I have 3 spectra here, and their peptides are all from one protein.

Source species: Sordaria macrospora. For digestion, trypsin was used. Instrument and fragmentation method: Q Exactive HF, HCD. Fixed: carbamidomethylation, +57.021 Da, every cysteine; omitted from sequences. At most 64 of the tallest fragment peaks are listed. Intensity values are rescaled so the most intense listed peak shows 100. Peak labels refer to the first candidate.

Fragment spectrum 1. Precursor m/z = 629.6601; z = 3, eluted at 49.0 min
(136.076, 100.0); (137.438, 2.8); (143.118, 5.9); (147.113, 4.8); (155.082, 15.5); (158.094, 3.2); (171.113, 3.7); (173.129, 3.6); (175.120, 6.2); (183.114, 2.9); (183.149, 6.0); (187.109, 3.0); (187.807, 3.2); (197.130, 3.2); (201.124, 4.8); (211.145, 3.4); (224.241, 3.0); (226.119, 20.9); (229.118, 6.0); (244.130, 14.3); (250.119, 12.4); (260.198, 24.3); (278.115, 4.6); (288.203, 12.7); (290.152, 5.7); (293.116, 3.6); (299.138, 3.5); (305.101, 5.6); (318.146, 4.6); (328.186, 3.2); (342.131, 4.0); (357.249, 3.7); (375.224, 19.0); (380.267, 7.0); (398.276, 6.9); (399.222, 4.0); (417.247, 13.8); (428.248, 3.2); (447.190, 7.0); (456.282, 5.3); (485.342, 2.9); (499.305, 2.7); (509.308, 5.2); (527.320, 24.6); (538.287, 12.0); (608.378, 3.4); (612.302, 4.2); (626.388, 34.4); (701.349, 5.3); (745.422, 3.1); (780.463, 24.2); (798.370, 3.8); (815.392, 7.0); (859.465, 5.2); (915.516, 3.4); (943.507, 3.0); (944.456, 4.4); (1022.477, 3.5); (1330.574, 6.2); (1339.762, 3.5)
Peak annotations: 260.198 (y2), 375.224 (y3), 538.287 (y4), 701.349 (y5), 815.392 (y6), 171.113 (b2), 398.276 (b4), 527.320 (b5), 626.388 (b6), 780.463 (b8), 798.370 (y6-NH3), 380.267 (b4-H2O), 509.308 (b5-H2O), 608.378 (b6-H2O), 143.118 (a2), 155.082 (int. PG), 197.130 (int. VP), 201.124 (int. VE-CO), 229.118 (int. VE), 244.130 (int. DK), 250.119 (int. NY-CO), 278.115 (int. NY), 293.116 (int. YE), 318.146 (int. PGY), 328.186 (int. VEV), 447.190 (int. PGYE), 456.282 (int. KVEV), 136.076 (imm. Y)
Best candidate: GLKVEVPGYENYYDKL
Match probability: 99%
Competing matches: none found

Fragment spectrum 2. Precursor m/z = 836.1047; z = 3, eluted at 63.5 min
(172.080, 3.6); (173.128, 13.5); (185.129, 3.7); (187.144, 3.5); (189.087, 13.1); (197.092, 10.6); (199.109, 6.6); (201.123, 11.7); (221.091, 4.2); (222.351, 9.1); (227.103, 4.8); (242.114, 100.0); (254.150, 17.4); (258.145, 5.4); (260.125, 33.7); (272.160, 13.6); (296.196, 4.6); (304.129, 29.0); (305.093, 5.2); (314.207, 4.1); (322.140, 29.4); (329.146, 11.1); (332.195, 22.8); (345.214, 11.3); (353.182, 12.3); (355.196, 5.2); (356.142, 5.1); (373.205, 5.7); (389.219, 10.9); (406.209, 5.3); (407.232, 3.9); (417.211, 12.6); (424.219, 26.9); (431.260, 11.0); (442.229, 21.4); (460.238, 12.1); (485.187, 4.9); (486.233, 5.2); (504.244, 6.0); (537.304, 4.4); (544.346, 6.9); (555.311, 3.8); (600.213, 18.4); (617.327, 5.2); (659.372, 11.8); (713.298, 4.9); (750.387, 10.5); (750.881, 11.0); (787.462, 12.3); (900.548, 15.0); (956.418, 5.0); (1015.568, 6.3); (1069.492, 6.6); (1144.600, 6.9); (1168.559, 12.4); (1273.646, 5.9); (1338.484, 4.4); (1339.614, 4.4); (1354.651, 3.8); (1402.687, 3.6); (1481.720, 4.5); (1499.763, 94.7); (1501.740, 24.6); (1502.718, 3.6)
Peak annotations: 332.195 (y3), 431.260 (y4), 544.346 (y5), 659.372 (y6), 787.462 (y7), 900.548 (y8), 1015.568 (y9), 1144.600 (y10), 1273.646 (y11), 1402.687 (y12), 1499.763 (y13), 750.387 (y13++), 189.087 (b2), 260.125 (b3), 373.205 (b4), 460.238 (b5), 258.145 (y2-NH3), 1481.720 (y13-H2O), 242.114 (b3-H2O), 355.196 (b4-H2O), 442.229 (b5-H2O), 555.311 (b6-H2O), 345.214 (a4), 173.128 (int. IS-CO), 185.129 (int. AI), 199.109 (int. PE-CO), 201.123 (int. IS), 221.091 (int. YG), 227.103 (int. PE), 254.150 (int. AIS-H2O), 272.160 (int. AIS), 296.196 (int. ISL-H2O), 304.129 (int. YGT-H2O), 314.207 (int. ISL), 322.140 (int. YGT), 356.142 (int. PEE), 485.187 (int. PEEE), 600.213 (int. PEEED), 713.298 (int. PEEEDI)
Best candidate: STAISLYGTLPEEEDIKDIVGQK
Match probability: 99%
Competing matches: none found

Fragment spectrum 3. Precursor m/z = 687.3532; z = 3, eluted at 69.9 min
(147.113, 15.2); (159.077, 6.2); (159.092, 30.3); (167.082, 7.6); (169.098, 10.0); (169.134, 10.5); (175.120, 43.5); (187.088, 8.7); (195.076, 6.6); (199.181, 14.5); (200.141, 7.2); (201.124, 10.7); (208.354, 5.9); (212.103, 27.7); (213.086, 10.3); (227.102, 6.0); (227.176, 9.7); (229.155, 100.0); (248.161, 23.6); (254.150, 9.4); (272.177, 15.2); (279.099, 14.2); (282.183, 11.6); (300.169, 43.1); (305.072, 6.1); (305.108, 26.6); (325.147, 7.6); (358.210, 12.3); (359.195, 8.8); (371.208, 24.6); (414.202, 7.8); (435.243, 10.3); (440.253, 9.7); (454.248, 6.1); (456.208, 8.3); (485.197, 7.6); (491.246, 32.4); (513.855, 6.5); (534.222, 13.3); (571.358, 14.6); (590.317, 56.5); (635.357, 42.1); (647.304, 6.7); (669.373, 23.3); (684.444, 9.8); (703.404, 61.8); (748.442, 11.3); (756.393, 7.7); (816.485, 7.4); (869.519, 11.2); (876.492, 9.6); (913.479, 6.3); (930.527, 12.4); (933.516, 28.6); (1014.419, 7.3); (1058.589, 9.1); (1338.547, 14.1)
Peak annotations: 147.113 (y1), 248.161 (y2), 491.246 (y4), 590.317 (y5), 703.404 (y6), 816.485 (y7), 930.527 (y8), 1058.589 (y10), 300.169 (b2), 371.208 (b3), 358.210 (y3-H2O), 359.195 (y3-NH3), 272.177 (a2), 485.197 (int. PDTNG), 159.092 (imm. W)
Best candidate: IWAFGPDTNGANLLVDQTK
Match probability: 99%
Competing matches: none found

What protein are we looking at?
Elongation factor 2 (SMACR_00852, A0A8S9A7J5).

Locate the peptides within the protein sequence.
STAISLYGTLPEEEDIKDIVGQK (72-94), IWAFGPDTNGANLLVDQTK (634-652), GLKVEVPGYENYYDKL (829-844).

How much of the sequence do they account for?
The protein has 844 residues and they cover 58 of them (7%).